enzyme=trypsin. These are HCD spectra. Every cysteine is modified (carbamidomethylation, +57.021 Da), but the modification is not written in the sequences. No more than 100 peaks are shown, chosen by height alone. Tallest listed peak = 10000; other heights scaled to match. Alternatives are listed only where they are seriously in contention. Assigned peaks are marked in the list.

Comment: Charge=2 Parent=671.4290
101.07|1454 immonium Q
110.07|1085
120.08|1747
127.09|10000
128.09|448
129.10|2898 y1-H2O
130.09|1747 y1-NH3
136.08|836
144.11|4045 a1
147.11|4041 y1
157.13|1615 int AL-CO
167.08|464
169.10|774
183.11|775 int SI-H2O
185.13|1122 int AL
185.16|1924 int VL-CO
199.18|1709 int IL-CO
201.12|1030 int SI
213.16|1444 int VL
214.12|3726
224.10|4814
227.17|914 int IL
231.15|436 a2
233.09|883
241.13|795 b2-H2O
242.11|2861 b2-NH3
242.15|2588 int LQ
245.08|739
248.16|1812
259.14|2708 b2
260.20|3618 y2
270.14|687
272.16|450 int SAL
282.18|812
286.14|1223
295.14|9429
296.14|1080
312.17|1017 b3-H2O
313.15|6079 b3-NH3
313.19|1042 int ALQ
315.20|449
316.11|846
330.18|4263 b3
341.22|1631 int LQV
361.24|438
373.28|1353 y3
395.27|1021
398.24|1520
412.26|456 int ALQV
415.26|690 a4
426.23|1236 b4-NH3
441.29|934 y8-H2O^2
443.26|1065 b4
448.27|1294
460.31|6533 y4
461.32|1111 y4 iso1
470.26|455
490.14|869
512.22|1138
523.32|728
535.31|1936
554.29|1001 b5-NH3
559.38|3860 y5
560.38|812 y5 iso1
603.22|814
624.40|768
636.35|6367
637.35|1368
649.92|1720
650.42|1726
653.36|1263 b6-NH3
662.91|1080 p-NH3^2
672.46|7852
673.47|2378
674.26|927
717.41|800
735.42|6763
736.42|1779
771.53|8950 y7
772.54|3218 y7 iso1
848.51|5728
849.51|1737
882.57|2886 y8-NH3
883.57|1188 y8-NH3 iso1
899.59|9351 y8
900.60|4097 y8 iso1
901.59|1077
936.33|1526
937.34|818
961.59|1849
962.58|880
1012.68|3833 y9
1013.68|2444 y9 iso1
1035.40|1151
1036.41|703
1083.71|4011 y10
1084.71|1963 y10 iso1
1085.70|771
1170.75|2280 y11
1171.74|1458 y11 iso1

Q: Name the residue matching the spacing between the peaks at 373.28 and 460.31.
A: The residue mass of serine (S) is 87.03, which matches the gap of 87.03.

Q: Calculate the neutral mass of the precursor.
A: From (m/z − 1.00728) × 2 we get 1340.843 Da.

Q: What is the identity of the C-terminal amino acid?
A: It is lysine (K).

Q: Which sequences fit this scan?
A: [+43.0058]-KSALQVLVSILK
Match confidence: 95%
Alternative assignments: none

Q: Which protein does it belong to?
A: Condensin-2 complex subunit D3 (NCAPD3, P42695), residues 559 to 570.

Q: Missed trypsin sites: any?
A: 1 altogether: after K1.